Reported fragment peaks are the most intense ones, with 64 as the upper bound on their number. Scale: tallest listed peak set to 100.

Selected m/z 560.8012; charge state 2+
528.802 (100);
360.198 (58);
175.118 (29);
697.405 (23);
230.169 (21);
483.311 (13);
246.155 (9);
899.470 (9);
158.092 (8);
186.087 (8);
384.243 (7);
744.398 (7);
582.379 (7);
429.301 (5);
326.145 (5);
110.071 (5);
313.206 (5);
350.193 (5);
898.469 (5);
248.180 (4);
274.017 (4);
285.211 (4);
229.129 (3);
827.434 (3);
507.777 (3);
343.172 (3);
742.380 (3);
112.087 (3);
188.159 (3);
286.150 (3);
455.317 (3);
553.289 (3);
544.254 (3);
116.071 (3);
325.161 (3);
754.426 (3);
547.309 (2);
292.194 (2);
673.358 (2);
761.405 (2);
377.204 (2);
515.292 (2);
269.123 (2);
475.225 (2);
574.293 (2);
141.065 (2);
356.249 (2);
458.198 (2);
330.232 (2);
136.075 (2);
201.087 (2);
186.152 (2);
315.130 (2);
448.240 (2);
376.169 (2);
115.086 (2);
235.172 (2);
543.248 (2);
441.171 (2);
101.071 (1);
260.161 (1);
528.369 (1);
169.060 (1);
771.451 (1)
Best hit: [+229.1629]-M[+15.9949]AVVDGQR
Assignment confidence: 0.99
Other candidates: none found
Molecular formula: C43[13C]4H82N13[15N]O15S; Theoretical neutral mass: 1119.5909 Da; Error: -2.8 ppm; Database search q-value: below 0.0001; From protein: DNA mismatch repair protein Msh2 (Msh2, P43247); Precursor neutral mass: 1119.588 Da; Stretches of unproven order: G6-Q7
Ion assignments: y1+ (175.12); y3+ (360.20); y4+ (475.23); y5+ (574.29); y6+ (673.36); y7+ (744.40); b1+ (377.20); b2+ (448.24); b3+ (547.31); b5+ (761.41); y1-NH3+ (158.09); y2-NH3+ (286.15); y3-NH3+ (343.17); y4-NH3+ (458.20); b2-CH4SO+ (384.24); b3-CH4SO+ (483.31); b4-CH4SO+ (582.38); b5-CH4SO+ (697.41); b6-CH4SO+ (754.43); p-CH4SO++ (528.80); Imm-Q (101.07); Imm-R-NH3 (112.09); intact tag (230.17)

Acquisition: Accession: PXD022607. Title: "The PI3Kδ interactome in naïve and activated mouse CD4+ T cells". Species of origin: Mus musculus. Recorded for this sample: material: CD4+ T cell blasts; extract: streptavidin affinity purification; mixed: p110δ-AviTag vs control pull-down, unstimulated vs TCR-stimulated. Enzyme: trypsin. MS/MS on Q Exactive Plus, fragmentation by HCD.